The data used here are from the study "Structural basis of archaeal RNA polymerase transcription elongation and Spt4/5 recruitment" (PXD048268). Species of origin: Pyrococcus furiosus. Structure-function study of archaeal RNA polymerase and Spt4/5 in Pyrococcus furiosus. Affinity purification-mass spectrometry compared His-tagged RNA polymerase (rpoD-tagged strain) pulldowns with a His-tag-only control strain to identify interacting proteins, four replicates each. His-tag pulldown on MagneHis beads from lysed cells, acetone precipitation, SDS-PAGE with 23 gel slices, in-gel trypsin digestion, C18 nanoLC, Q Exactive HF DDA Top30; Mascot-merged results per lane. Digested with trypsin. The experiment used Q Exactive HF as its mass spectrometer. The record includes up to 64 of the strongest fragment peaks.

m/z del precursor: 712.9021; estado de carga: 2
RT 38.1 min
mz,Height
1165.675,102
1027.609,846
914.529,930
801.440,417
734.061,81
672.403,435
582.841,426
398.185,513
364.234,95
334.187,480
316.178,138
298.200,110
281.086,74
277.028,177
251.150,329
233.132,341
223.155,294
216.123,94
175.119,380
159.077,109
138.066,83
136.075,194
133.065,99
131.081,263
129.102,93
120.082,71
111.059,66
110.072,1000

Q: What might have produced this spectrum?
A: M[+15.9949]LHLIEGLEVVR (secure, 99%)

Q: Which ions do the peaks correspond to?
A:
imm H	110.07
y1	175.12
int(LH-CO)	223.16
a2	233.13
int(LH)	251.15
b3-CH4SO	334.19
int(LHL)	364.23
b3	398.19
y10++	582.84
y6	672.40
y7	801.44
y8	914.53
y9	1027.61

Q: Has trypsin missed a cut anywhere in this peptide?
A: There are none.

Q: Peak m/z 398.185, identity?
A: m/z 398.185 corresponds to b3, i.e. the first 3 residues (MLH), charge 1+.